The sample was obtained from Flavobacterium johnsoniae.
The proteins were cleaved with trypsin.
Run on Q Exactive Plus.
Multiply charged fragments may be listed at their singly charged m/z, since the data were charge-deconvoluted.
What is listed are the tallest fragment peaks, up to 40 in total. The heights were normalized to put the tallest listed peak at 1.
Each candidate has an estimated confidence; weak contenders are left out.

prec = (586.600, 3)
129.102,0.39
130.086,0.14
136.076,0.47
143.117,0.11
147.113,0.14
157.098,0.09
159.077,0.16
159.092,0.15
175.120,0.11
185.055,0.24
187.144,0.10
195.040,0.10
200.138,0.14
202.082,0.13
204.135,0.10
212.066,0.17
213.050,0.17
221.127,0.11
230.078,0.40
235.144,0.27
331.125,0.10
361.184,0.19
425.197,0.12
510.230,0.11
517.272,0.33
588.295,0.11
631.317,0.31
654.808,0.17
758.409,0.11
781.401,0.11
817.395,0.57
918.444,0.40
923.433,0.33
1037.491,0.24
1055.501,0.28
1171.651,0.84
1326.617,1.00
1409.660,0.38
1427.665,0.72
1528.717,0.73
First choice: DNTTGVDHTWNGVE[Carbamidomethyl]R
Conf.: fairly high, 90%
Next best: -
Elemental formula: C72H108N24O28 | Matched intensity: 66% | Bond coverage: 10 of 14 | Observed mass: 1756.778 Da | Residues the ladder does not order: D1-N2, G5-D7, G12-V13
Interpreted peaks: 175.120: y1 +R, 361.184: y2 +E[Carbamidomethyl], 517.272: y4 +GV, 631.317: y5 +N, 817.395: y6 +W, 918.444: y7 +T, 1055.501: y8 +H, 1326.617: y11 +GVD, 1427.665: y12 +T, 1528.717: y13 +T, 230.078: b2 +DN, 331.125: b3 +T, 1037.491: y8-18, 654.808: y11-18^2, 1409.660: y12-18, 212.066: b2-18, 213.050: b2-17, 202.082: a2, 129.102: internal GV-28, 157.098: internal GV, 159.077: internal TG, 159.092: imm. W